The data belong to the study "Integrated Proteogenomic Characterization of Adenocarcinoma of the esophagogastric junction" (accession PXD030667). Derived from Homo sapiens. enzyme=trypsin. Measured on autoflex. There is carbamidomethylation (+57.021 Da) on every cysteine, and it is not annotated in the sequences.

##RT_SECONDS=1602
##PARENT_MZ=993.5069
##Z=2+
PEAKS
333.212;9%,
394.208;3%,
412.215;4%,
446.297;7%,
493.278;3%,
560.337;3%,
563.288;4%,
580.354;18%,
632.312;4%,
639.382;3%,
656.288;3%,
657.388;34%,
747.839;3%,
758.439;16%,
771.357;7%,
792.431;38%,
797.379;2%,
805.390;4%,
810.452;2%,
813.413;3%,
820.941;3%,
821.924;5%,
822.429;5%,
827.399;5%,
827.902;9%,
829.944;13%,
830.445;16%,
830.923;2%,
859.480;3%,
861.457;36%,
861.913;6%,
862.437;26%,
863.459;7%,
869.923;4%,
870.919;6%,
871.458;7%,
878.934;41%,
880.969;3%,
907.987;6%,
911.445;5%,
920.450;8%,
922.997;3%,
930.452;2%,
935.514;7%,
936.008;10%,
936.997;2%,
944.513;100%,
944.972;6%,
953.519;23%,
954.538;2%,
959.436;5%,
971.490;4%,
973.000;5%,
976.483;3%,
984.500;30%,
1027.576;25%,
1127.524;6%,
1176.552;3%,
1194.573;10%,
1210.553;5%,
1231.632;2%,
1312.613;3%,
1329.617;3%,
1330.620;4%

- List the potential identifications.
    TKPPRPDS[Phospho]PATTPNISVK, very strong, 99%

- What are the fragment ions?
  333.21 y3; 412.22 int. PNIS; 446.30 y4; 560.34 y5; 563.29 int. PPRPD; 580.35 b5; 639.38 y6-H2O; 657.39 y6; 758.44 y7; 792.43 b7; 821.92 b16-H3PO4 2+; 822.43 b16-H3PO4 2+ M+1; 827.40 b15 2+; 827.90 b15 2+ M+1; 829.94 y16-H3PO4 2+; 830.45 y16-H3PO4 2+ M+1; 859.48 y8; 861.46 b8-H3PO4; 861.91 b16-H2O 2+; 869.92 y16-H2O 2+; 870.92 b16 2+; 871.46 b17-H3PO4 2+; 878.93 y16 2+; 911.45 b17-H2O 2+; 920.45 b17 2+; 944.51 p-H3PO4 2+; 959.44 b8; 984.50 p-H2O 2+; 1027.58 y10; 1127.52 b10; 1176.55 y11-H2O; 1194.57 y11; 1210.55 b11-H2O; 1231.63 b12-H3PO4; 1329.62 b12; 1330.62 b12 M+1

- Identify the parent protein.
  ETS-related transcription factor Elf-1 (ELF1, P32519), residues 180 to 197.